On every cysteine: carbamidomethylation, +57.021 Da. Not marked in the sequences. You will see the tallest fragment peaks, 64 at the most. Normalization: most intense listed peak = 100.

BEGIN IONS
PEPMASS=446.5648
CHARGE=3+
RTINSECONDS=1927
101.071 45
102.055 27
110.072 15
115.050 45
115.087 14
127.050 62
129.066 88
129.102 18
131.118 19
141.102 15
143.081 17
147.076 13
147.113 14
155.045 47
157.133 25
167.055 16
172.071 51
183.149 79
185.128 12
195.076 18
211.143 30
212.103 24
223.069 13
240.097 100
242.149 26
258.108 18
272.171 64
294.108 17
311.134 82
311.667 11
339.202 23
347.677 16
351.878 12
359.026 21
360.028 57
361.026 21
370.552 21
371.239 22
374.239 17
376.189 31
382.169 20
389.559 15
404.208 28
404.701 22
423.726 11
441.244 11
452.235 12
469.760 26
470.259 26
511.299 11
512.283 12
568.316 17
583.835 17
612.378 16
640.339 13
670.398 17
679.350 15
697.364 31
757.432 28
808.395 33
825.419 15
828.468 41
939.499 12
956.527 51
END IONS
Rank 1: EQAALQEGHK(+114.04)L
Estimated confidence: confident, 99%
Elemental formula: C56H92N18O20; Error: -0.7 ppm; Share of listed intensity explained: 31%; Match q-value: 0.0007; Source protein: Large neutral amino acids transporter small subunit 4 (Slc43a2, Q8CGA3); Location: 284-294
Labelled peaks: b2-H2O (240.097), b3-H2O (311.134), Q immonium (101.071), y6-NH3 (808.395), y5 (697.364), y6-H2O++ (404.208), a1 (102.055), y7++ isotope (470.259), y7++ (469.760), y6-NH3++ (404.701), b4-H2O (382.169), b2 (258.108), y4 (568.316), y2 (374.239), y5-H2O (679.350), y6 (825.419), H immonium (110.072), y3 (511.299)

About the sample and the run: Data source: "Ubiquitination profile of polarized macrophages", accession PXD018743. Sample origin: Mus musculus. Digest: trypsin. Fragmentation was carried out by HCD, with Q Exactive as the instrument.